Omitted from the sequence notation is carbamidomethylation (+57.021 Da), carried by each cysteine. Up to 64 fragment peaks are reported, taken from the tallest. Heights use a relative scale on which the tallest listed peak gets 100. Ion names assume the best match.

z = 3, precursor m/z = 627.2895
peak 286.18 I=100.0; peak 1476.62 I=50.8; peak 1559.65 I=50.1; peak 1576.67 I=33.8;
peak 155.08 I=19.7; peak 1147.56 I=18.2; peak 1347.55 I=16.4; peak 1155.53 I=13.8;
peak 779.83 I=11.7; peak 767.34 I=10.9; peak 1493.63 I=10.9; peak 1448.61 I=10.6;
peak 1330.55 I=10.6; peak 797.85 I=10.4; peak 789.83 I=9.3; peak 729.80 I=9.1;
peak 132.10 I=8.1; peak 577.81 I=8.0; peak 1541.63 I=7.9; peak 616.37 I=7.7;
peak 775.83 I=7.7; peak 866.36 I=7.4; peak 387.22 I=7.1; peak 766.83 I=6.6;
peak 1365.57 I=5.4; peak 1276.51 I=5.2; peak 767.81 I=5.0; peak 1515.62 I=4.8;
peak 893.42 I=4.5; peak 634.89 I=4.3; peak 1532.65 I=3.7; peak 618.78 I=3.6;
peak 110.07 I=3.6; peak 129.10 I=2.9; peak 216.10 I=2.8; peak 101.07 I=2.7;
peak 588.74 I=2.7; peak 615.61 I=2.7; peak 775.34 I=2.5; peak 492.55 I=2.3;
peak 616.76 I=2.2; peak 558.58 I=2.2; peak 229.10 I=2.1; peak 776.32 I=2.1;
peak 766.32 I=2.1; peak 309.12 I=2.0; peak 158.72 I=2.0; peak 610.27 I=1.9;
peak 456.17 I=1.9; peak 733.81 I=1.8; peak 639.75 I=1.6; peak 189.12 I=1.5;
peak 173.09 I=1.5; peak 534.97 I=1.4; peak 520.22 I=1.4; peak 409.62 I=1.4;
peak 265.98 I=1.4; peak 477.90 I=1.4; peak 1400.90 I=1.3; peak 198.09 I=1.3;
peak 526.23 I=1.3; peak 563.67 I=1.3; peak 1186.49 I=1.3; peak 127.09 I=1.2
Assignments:
132.10 y(1) +I
189.12 y(2) +G
286.18 y(3) +P
387.22 y(4) +T
216.10 b(2) +QS
1365.57 b(13)
1493.63 b(14) +Q
797.85 b(15)++ +T
198.09 b(2)-H2O
456.17 b(4)-NH3
526.23 b(5)-H2O
588.74 b(11)-NH3++
1276.51 b(12)-H2O
1347.55 b(13)-H2O
1476.62 b(14)-NH3
1576.67 b(15)-H2O
866.36 b(17)-NH3++
101.07 a(1)
127.09 PG-CO internal
155.08 PG internal
173.09 TA internal
110.07 Imm-H
Suggested sequence: QSQEASNHSSHTAQTPGI, probability 0.90
Mods: none
Calculated mass: 1878.8456 Da
Error: +0.6 ppm
Backbone bonds with an ion: 6 of 17
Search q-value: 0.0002
Order not shown by the fragments: Q1-S2, Q3-A13

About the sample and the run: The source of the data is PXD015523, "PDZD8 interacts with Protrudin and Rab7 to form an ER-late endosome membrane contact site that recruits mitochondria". Sample species: Homo sapiens. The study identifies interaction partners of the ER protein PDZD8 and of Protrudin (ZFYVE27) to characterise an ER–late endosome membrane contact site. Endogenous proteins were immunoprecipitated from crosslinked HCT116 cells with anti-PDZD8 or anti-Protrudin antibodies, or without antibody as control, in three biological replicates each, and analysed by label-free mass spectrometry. Sample conditions: strain: HCT116; material: cells; treatment: DSP crosslinking; extract: immunoprecipitation, on-bead tryptic digest. Enzyme used for proteolysis: trypsin. Instrument used: Q Exactive Plus. Note that fragments of known charge are reported as if singly charged.